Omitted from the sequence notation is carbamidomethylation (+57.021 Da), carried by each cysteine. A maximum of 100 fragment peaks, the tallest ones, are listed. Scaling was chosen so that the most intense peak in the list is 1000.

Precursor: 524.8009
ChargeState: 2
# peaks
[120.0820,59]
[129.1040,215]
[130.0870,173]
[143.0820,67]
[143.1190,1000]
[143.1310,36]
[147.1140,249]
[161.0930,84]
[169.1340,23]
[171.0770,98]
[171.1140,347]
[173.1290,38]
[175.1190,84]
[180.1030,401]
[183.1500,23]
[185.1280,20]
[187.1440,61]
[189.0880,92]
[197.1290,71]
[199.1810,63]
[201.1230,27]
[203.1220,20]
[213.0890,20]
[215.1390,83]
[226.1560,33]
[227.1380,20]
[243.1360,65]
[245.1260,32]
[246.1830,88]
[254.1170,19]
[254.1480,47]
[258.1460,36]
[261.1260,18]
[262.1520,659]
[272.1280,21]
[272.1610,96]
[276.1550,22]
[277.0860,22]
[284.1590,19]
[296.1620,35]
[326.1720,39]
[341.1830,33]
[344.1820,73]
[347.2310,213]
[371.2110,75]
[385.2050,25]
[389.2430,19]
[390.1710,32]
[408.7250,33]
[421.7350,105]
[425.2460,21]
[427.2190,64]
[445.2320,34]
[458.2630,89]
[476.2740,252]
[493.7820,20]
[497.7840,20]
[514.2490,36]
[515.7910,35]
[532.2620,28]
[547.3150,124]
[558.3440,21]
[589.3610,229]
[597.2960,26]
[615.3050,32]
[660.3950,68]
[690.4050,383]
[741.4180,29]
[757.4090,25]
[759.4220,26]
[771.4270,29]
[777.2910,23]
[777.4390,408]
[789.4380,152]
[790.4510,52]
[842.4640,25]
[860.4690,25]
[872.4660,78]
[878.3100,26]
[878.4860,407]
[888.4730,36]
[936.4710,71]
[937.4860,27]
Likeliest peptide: GLTSTIETVK - secure
Intensity explained: 62%
Bonds covered: 8 of 9
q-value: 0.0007
Neutral mass: 1047.587 Da
Ion assignments: 129.1040 is y1-H2O | 130.0870 is y1-NH3 | 143.1190 is a2 | 147.1140 is y1 | 161.0930 is int. TS-CO | 171.0770 is int. TS-H2O | 171.1140 is b2 | 173.1290 is int. TV-CO | 187.1440 is int. LT-CO | 189.0880 is int. TS | 197.1290 is int. LT-H2O | 201.1230 is int. TV | 215.1390 is int. LT | 243.1360 is int. IE | 246.1830 is y2 | 254.1480 is b3-H2O | 272.1610 is b3 | 326.1720 is int. TIE-H2O | 341.1830 is b4-H2O | 344.1820 is int. TIE | 347.2310 is y3 | 445.2320 is int. TIET | 458.2630 is y4-H2O | 476.2740 is y4 | 515.7910 is prec-H2O^2+ | 589.3610 is y5 | 690.4050 is y6 | 759.4220 is y7-H2O | 777.4390 is y7 | 860.4690 is y8-H2O | 878.4860 is y8

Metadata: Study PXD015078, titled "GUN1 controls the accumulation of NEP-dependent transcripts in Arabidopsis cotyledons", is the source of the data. Taxon: Arabidopsis thaliana. Experimental condition: strain: Col-0; genotype: wild type; material: seedlings (cotyledons); treatment: lincomycin; time: 6 days after sowing; extract: soluble protein fraction. Proteolysis: trypsin. Measurements were performed with Q Exactive as the instrument.